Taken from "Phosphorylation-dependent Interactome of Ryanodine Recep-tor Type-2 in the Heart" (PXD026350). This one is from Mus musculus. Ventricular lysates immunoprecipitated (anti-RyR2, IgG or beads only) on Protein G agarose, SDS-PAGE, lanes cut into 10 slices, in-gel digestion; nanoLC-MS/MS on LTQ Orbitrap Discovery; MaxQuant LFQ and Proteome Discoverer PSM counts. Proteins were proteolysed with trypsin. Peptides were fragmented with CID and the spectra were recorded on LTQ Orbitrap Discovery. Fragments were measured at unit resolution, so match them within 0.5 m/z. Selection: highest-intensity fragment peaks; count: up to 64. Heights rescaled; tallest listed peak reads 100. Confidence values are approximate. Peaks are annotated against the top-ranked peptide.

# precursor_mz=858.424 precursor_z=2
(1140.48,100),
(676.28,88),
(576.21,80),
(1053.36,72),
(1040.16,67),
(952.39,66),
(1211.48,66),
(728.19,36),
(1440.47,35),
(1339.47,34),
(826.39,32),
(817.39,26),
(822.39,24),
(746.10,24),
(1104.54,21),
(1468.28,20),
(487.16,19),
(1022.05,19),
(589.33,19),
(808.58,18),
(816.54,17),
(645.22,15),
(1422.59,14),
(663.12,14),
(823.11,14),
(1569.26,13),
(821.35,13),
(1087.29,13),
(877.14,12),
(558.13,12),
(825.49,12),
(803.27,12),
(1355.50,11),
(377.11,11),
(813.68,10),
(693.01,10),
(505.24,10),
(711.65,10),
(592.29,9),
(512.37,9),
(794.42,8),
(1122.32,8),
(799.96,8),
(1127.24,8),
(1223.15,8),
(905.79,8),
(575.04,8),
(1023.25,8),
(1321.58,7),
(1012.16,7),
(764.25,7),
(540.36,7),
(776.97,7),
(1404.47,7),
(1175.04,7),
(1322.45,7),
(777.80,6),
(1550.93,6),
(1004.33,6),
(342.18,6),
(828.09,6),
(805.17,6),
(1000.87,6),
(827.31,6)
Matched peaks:
* 589.33 = y5
* 676.28 = y6 +S
* 952.39 = y8 +LY
* 1053.36 = y9 +T
* 1140.48 = y10 +S
* 1211.48 = y11 +A
* 1339.47 = y12 +Q
* 1440.47 = y13 +T
* 377.11 = b3 +(cam)-M(ox)AT
* 505.24 = b4 +Q
* 576.21 = b5 +A
* 663.12 = b6 +S
* 764.25 = b7 +T
* 877.14 = b8 +L
* 1040.16 = b9 +Y
* 1127.24 = b10 +S
* 1355.50 = b12 +NN
* 1468.28 = b13 +I
* 821.35 = y7-H2O
* 1321.58 = y12-H2O
* 1422.59 = y13-H2O
* 487.16 = b4-H2O
* 558.13 = b5-H2O
* 645.22 = b6-H2O
* 746.10 = b7-H2O
Best candidate: (cam)-M(ox)ATQASTLYSNNITK
Estimated confidence: favoured, 75%
Measured neutral mass: 1714.833 Da